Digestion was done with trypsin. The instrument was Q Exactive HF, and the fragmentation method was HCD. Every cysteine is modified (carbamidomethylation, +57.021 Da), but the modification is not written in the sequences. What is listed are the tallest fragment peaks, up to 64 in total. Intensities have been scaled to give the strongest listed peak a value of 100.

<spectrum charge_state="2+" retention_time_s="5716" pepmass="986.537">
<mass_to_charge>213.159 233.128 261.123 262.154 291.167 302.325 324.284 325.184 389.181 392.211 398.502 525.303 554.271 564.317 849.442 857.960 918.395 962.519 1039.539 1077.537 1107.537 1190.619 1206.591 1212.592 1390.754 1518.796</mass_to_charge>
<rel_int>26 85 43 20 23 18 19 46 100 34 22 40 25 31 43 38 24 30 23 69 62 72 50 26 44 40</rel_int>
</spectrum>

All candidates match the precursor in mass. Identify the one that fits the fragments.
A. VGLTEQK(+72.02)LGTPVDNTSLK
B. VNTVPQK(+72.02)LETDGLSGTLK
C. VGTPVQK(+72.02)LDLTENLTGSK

Option C: VGTPVQK(+72.02)LDLTENLTGSK. Per candidate, the matched b and y ions number 0 for A, 0 for B and 9 for C.

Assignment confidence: probable, 90%
Assignments: 291.167 is y3 | 392.211 is y4 | 849.442 is y8 | 962.519 is y9 | 1077.537 is y10 | 1190.619 is y11 | 1390.754 is y12 | 1518.796 is y13 | 857.960 is y15++ | 564.317 is b6-H2O | 325.184 is int(PVQ) | 525.303 is int(PVQK(+72.02))